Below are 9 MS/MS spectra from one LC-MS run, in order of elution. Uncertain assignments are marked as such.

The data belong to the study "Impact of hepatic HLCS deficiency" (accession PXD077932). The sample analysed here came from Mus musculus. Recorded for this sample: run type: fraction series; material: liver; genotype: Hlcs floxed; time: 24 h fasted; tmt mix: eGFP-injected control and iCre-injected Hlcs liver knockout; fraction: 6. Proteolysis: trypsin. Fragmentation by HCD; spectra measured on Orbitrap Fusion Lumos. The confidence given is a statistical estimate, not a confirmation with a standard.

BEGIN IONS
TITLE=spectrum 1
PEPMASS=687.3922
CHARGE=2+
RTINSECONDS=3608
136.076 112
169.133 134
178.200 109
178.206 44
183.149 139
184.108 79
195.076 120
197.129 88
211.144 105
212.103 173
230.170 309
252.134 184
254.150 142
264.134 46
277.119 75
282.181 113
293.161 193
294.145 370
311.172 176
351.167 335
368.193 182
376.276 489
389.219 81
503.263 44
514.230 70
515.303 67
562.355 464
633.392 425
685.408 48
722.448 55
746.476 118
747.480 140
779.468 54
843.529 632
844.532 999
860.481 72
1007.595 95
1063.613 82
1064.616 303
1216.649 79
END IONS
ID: NPVGYPLAWK(+229.16) - very strong, 99%
Monoisotopic mass: 1372.7706 Da | Taxon: Mus musculus | Order taken from the database: N1-P2
Annotated peaks: {"y1": 376.276, "y2": 562.355, "y3": 633.392, "y4": 746.476, "y5": 843.529, "y7": 1063.613, "b2": 212.103, "b3": 311.172, "b4": 368.193, "b2-17": 195.076, "b3-18": 293.161, "b3-17": 294.145, "b4-17": 351.167, "b5-17": 514.230, "a2": 184.108, "internal PV-28": 169.133, "internal PL-28": 183.149, "internal PV": 197.129, "internal PL": 211.144, "internal PVG": 254.150, "internal PLA": 282.181, "Y immonium": 136.076, "whole tag": 230.170}

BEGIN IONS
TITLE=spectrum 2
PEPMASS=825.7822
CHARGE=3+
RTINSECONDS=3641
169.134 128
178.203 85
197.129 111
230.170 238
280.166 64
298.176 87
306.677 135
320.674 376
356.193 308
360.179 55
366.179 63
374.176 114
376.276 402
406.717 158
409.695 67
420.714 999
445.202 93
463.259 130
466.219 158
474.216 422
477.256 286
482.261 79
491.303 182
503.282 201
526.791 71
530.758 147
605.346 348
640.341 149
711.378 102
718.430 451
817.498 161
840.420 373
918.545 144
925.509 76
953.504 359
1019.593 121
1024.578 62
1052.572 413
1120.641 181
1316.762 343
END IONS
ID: (+229.16)-GC(+57.02)FH(+15.99)AEIVPVTTTVLNDK(+229.16) - moderate, 70%; alternatively something else - very weak, 30%
Annotated peaks: {"y1": 376.276, "y2": 491.303, "y3": 605.346, "y4": 718.430, "y5": 817.498, "y6": 918.545, "y7": 1019.593, "y8": 1120.641, "y10": 1316.762, "b4^2+": 374.176, "b5^2+": 409.695, "b6^2+": 474.216, "b7^2+": 530.758, "internal PVT-18": 280.166, "internal PVT": 298.176, "whole tag": 230.170}

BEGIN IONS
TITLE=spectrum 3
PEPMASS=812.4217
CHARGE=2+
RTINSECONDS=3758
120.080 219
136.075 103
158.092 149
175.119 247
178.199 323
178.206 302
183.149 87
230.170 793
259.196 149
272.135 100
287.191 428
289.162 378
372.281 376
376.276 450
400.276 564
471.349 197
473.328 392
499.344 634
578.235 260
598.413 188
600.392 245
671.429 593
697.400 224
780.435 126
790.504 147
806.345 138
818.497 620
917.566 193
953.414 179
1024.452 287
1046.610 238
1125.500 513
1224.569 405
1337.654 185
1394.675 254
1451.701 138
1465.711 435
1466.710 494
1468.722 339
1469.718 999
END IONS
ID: (+229.16)-GLVTAFVEC(+57.02)EGGR - very strong, 99%
Monoisotopic mass: 1622.8289 Da | Taxon: Mus musculus | Order taken from the database: C9-E10
Annotated peaks: {"y1": 175.119, "y3": 289.162, "y5": 578.235, "y7": 806.345, "y8": 953.414, "y9": 1024.452, "y10": 1125.500, "y11": 1224.569, "y12": 1337.654, "b1": 287.191, "b2": 400.276, "b3": 499.344, "b4": 600.392, "b5": 671.429, "b6": 818.497, "b7": 917.566, "b8": 1046.610, "y1-17": 158.092, "y3-17": 272.135, "a1": 259.196, "a2": 372.281, "a3": 471.349, "a6": 790.504, "F immonium": 120.080, "whole tag": 230.170}

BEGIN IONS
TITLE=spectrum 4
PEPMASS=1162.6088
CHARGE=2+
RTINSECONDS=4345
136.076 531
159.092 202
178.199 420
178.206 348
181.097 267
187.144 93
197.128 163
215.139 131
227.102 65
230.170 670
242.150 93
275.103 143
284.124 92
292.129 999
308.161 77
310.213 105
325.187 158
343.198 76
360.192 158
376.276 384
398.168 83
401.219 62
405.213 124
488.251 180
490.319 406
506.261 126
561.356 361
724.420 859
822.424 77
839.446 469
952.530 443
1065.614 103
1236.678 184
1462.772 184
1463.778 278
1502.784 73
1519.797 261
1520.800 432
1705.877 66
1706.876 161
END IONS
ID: YQITLWGPEGNILDYANK(+229.16) - very strong, 99%
Monoisotopic mass: 2323.2051 Da | Taxon: Mus musculus | Order taken from the database: Y1-Q2, P8-E9, G10-N11
Annotated peaks: {"y1": 376.276, "y2": 490.319, "y3": 561.356, "y4": 724.420, "y5": 839.446, "y6": 952.530, "y7": 1065.614, "y9": 1236.678, "y11": 1462.772, "y12": 1519.797, "y13": 1705.877, "b2": 292.129, "b3": 405.213, "b4": 506.261, "y5-17": 822.424, "b2-17": 275.103, "b4-18": 488.251, "internal IT-28": 187.144, "internal IT-18": 197.128, "internal IT": 215.139, "internal PE": 227.102, "internal QI": 242.150, "internal GPE": 284.124, "internal QIT-18": 325.187, "internal QIT": 343.198, "internal PEGN": 398.168, "internal TLW": 401.219, "Y immonium": 136.076, "W immonium": 159.092, "whole tag": 230.170, "y11 isotope": 1463.778, "y12 isotope": 1520.800}

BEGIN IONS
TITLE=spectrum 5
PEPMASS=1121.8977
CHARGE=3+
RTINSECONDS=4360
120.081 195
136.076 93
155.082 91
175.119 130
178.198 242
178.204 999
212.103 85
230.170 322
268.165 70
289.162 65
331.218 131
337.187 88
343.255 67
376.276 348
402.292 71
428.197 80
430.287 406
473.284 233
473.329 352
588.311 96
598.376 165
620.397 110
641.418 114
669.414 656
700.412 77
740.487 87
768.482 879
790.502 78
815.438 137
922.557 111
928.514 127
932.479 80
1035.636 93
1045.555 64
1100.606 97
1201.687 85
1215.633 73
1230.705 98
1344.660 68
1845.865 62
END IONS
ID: (+229.16)-TVPAAVPGIC(+57.02)FLSGGM(+15.99)SEEDATLNLN(+0.98)AINR - moderate, 70%; alternatively (+229.16)-TVPAAVPGIC(+57.02)FLSGGM(+15.99)SEEDATLN(+0.98)LNAINR - very weak, 25%
Taxon: Mus musculus
Annotated peaks under the best match: {"y1": 175.119, "y2": 289.162, "y4": 473.284, "y5": 588.311, "y7": 815.438, "y8": 928.514, "y10": 1100.606, "y11": 1215.633, "b1": 331.218, "b2": 430.287, "b4": 598.376, "b5": 669.414, "b6": 768.482, "b8": 922.557, "b9": 1035.636, "a2": 402.292, "a5": 641.418, "a6": 740.487, "internal PG": 155.082, "internal VPA": 268.165, "internal PGIC(+57.02)": 428.197, "F immonium": 120.081, "whole tag": 230.170}

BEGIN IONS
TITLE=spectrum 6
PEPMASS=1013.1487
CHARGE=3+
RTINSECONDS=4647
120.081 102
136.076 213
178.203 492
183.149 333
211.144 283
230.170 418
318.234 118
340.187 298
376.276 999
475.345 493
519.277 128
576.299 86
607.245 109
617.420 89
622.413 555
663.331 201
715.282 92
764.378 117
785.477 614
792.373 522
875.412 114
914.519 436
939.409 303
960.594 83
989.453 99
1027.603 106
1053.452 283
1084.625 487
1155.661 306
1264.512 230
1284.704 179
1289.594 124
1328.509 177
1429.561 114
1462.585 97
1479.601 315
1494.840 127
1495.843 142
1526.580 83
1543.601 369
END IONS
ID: (+229.16)-AW(+31.99)GSEM(+15.99)NC(+57.02)DTNPLEAGLEYFVK(+229.16) - strong, 90%
Monoisotopic mass: 3036.4251 Da | Taxon: Mus musculus | Order taken from the database: A1-W2, C8-D9, P12-L13
Annotated peaks: {"y1": 376.276, "y2": 475.345, "y3": 622.413, "y4": 785.477, "y5": 914.519, "y6": 1027.603, "y7": 1084.625, "y8": 1155.661, "y9": 1284.704, "y11": 1494.840, "b2": 519.277, "b3": 576.299, "b4": 663.331, "b5": 792.373, "b6": 939.409, "b7": 1053.452, "b9": 1328.509, "b10": 1429.561, "b11": 1543.601, "b6-64": 875.412, "b7-64": 989.453, "b9-64": 1264.512, "b11-64": 1479.601, "b11-17": 1526.580, "a5": 764.378, "internal PL-28": 183.149, "internal PL": 211.144, "internal PLE": 340.187, "F immonium": 120.081, "Y immonium": 136.076, "whole tag": 230.170, "y11 isotope": 1495.843}

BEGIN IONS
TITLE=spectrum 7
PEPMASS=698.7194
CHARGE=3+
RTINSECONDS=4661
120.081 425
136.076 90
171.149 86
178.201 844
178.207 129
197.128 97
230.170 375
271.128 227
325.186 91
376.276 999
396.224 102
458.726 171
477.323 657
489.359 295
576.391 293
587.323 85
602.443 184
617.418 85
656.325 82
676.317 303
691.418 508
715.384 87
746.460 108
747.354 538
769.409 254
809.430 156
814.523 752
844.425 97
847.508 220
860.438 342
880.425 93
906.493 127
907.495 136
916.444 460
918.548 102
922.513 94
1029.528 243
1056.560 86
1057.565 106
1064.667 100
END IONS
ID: (+229.16)-AMEDAILTLC(+57.02)EQLK(+229.16) isolated at M+1 - very strong, 99%
Monoisotopic mass: 2092.1314 Da | Taxon: Mus musculus | Order taken from the database: A1-D4, L7-L9
Annotated peaks: {"y1": 376.276, "y2": 489.359, "y3": 617.418, "y4": 746.460, "y5": 906.493, "b4": 676.317, "b5": 747.354, "b6": 860.438, "b8-18": 1056.560, "whole tag": 230.170, "y5 isotope": 907.495, "b8-18 isotope": 1057.565}

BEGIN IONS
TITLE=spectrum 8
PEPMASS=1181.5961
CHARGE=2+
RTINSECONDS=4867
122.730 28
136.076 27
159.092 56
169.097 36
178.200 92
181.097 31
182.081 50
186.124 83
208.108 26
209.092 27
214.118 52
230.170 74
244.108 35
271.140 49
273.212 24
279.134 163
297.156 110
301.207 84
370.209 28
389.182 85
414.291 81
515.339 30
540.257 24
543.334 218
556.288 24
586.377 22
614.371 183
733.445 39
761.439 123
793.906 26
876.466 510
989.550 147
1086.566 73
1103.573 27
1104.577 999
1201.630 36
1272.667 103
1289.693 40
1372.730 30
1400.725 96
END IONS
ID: (+229.16)-ALEAFDLDPAQWGVNVQPY - very strong, 99%
Monoisotopic mass: 2361.1844 Da | Taxon: Mus musculus | Order taken from the database: W12-Q17
Annotated peaks: {"y1": 182.081, "y2": 279.134, "b1": 301.207, "b2": 414.291, "b3": 543.334, "b4": 614.371, "b5": 761.439, "b6": 876.466, "b7": 989.550, "b8": 1104.577, "b9": 1201.630, "b10": 1272.667, "b11": 1400.725, "y3-18": 389.182, "b8-18": 1086.566, "a1": 273.212, "a3": 515.339, "a4": 586.377, "a5": 733.445, "a11": 1372.730, "internal PA": 169.097, "internal VN-28": 186.124, "internal VN": 214.118, "internal WG": 244.108, "internal GVN": 271.140, "internal PAQ": 297.156, "internal GVNV": 370.209, "internal PAQWG": 540.257, "Y immonium": 136.076, "W immonium": 159.092, "whole tag": 230.170}

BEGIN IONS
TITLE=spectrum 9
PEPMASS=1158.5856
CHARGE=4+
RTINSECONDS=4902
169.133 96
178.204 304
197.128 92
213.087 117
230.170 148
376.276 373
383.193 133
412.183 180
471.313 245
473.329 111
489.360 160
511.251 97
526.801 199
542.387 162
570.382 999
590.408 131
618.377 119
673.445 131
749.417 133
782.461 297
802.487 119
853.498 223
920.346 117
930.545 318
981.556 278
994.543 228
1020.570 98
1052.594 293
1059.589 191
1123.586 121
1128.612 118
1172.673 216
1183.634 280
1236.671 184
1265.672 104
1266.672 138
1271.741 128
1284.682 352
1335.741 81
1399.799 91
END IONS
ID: (+229.16)-LAGVPDAQAMTPVADQLYEDFSSPFTWQVLEGAEM(+15.99)TLK(+229.16) isolated at M+1 - strong, 90%
Monoisotopic mass: 4629.3065 Da | Taxon: Mus musculus | Order taken from the database: L1-G3, P5-D6, P12-Q28, G32-M35
Annotated peaks: {"y1": 376.276, "y2": 489.360, "y3": 590.408, "y7": 994.543, "y8": 1123.586, "y9": 1236.671, "y10": 1335.741, "b3": 471.313, "b4": 570.382, "b6": 782.461, "b7": 853.498, "b8": 981.556, "b9": 1052.594, "b10": 1183.634, "b11": 1284.682, "y4-64": 673.445, "y5-64": 802.487, "y7-64": 930.545, "y8-64": 1059.589, "y9-64": 1172.673, "y10-64": 1271.741, "y11-64": 1399.799, "b11-18": 1266.672, "a4": 542.387, "internal VP-28": 169.133, "internal VP": 197.128, "internal PD": 213.087, "internal VPDA": 383.193, "internal PDAQ": 412.183, "internal PVADQ": 511.251, "whole tag": 230.170}